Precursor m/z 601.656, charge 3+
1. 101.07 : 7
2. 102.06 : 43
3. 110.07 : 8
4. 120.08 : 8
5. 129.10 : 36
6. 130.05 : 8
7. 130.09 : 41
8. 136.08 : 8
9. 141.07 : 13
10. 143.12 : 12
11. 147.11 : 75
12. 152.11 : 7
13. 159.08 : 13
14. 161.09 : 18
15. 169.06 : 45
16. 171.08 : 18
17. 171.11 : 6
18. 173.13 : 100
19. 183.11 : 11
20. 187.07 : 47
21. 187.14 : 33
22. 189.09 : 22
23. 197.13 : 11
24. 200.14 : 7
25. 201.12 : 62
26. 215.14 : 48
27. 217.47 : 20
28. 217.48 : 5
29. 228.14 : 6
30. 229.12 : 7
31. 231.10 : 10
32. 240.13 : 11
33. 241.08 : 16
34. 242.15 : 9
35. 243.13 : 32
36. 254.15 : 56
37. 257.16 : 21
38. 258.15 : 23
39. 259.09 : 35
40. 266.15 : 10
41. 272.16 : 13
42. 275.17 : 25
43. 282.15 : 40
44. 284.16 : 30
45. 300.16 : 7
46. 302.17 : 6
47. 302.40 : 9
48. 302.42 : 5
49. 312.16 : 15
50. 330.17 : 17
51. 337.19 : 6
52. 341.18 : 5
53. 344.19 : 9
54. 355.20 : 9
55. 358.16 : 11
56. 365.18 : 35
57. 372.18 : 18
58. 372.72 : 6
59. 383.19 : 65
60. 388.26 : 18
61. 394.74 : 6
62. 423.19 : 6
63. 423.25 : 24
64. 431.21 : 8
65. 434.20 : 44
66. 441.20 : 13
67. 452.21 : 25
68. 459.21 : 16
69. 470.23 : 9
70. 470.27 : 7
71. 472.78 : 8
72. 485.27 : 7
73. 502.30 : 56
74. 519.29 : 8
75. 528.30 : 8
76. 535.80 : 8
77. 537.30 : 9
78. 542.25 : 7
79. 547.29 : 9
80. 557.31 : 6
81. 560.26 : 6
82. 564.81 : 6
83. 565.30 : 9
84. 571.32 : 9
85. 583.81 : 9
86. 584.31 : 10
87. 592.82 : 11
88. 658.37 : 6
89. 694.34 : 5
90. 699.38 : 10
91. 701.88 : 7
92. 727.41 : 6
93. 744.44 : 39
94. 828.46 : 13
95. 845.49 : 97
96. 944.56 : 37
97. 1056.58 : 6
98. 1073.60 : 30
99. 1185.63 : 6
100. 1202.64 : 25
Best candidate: EGLTSIEEVTK[GG]NLQK
Confidence: 0.99
Modifications: a diglycine remnant of ubiquitin on K11
Elemental formula: C76H131N21O29
Calculated monoisotopic mass: 1801.9422 Da
Explained intensity: 79%
Cleavages seen: 13 of 14
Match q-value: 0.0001
From protein: Plectin (PLEC, Q15149)
Assigned peaks:
147.11,y1
275.17,y2
388.26,y3
502.30,y4
744.44,y5
372.72,y5 2+
845.49,y6
423.25,y6 2+
944.56,y7
472.78,y7 2+
1073.60,y8
537.30,y8 2+
1202.64,y9
658.37,y10 2+
701.88,y11 2+
187.07,b2
300.16,b3
129.10,y1-H2O
130.09,y1-NH3
257.16,y2-H2O
258.15,y2-NH3
485.27,y4-NH3
727.41,y5-NH3
828.46,y6-NH3
1056.58,y8-NH3
528.30,y8-H2O 2+
592.82,y9-H2O 2+
169.06,b2-H2O
282.15,b3-H2O
383.19,b4-H2O
470.23,b5-H2O
102.06,a1
159.08,a2
272.16,a3
143.12,GL-CO internal
161.09,TS-CO internal
171.08,TS-H2O internal
171.11,GL internal
173.13,SI-CO internal
183.11,SI-H2O internal
187.14,LT-CO internal
189.09,TS internal
197.13,LT-H2O internal
200.14,NL-CO internal
201.12,SI internal
215.14,LT internal
228.14,NL internal
229.12,EV internal
231.10,EE-CO internal
241.08,EE-H2O internal
242.15,LQ internal
243.13,IE internal
259.09,EE internal
284.16,LTS-H2O internal
302.17,LTS internal
312.16,SIE-H2O internal
330.17,SIE internal
344.19,TK[GG] internal
358.16,EEV internal
372.18,IEE internal
431.21,TSIE internal
459.21,SIEE internal
470.27,K[GG]NL internal
557.31,VTK[GG]N internal
571.32,TK[GG]NL internal
101.07,imm. Q

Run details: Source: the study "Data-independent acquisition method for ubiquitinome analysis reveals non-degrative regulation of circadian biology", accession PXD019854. Organism: Homo sapiens. Sample conditions: strain: U2OS; material: cells; treatment: MG132 (proteasome inhibitor); dose: 10 µM; time: 4 h; medium: DMEM with 10% fetal bovine serum; extract: diGly (K-ε-GG) antibody enrichment; fraction: pool P2. The digesting enzyme was trypsin. The measurements used Q Exactive as the mass spectrometer and HCD for fragmentation.